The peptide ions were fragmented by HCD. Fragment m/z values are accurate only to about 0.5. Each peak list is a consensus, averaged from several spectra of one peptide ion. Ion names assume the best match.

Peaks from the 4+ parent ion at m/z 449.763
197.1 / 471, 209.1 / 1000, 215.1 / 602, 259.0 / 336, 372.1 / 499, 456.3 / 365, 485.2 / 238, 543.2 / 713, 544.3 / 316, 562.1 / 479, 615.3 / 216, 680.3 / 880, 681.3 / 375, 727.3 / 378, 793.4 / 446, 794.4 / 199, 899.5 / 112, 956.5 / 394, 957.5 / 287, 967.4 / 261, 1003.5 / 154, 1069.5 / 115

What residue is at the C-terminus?
Lysine (K)

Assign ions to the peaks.
y4 (456.3); y5 (543.2); y6 (680.3); y7 (793.4); y8 (956.5); y9 (1069.5); b8 (1003.5); b12(3+) (485.2); b6 or b12(2+) (727.3); y5+i (544.3); y6+i (681.3); y7+i (794.4); y8+i (957.5)

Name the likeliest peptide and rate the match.
INKIEEIYLHSLPVK
Confidence in the match: 99%